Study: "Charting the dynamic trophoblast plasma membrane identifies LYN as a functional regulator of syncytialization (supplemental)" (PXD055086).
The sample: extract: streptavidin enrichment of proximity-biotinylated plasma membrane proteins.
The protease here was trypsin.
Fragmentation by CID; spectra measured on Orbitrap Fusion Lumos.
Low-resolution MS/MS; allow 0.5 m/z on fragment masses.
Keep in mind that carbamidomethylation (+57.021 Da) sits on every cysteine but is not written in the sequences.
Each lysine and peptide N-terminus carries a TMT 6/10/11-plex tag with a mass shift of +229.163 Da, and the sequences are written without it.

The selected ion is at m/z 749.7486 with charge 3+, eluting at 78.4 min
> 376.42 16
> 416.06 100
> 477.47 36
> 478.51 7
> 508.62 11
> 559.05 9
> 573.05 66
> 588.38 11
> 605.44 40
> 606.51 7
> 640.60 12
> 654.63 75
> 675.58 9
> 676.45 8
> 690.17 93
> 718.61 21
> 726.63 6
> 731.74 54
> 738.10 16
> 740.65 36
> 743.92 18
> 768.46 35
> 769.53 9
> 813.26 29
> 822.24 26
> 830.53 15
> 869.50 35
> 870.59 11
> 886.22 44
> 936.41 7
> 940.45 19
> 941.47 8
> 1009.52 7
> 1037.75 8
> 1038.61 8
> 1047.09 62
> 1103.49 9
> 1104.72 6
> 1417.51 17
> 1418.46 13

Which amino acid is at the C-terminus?
That is lysine (K).

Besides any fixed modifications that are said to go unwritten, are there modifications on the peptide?
None.

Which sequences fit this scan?
GKADGGAEYATYQTK
Reliability: confident, 99%

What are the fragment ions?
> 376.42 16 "y1"
> 416.06 100 "b4++"
> 477.47 36 "y2"
> 478.51 7 "y2 M+1"
> 508.62 11 "b7++"
> 559.05 9 "none"
> 573.05 66 "b8++"
> 588.38 11 "y3-NH3"
> 605.44 40 "y3"
> 606.51 7 "y3 M+1"
> 640.60 12 "none"
> 654.63 75 "b9++ or y14+++"
> 675.58 9 "none"
> 676.45 8 "none"
> 690.17 93 "b10++"
> 718.61 21 "none"
> 726.63 6 "none"
> 731.74 54 "none"
> 738.10 16 "none"
> 740.65 36 "b11++"
> 743.92 18 "prec-H2O+++"
> 768.46 35 "y4"
> 769.53 9 "y4 M+1"
> 813.26 29 "none"
> 822.24 26 "b12++"
> 830.53 15 "b4"
> 869.50 35 "y5"
> 870.59 11 "y5 M+1"
> 886.22 44 "b13++"
> 936.41 7 "b14++"
> 940.45 19 "y6"
> 941.47 8 "y6 M+1"
> 1009.52 7 "none"
> 1037.75 8 "none"
> 1038.61 8 "none"
> 1047.09 62 "none"
> 1103.49 9 "y7"
> 1104.72 6 "none"
> 1417.51 17 "y11"
> 1418.46 13 "y11 M+1"

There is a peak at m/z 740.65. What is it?
The ion observed at m/z 740.65 is b11++. It represents the first 11 residues (GKADGGAEYAT), charge 2+.

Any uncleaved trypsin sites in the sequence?
The enzyme failed to cut after K2, giving a count of 1.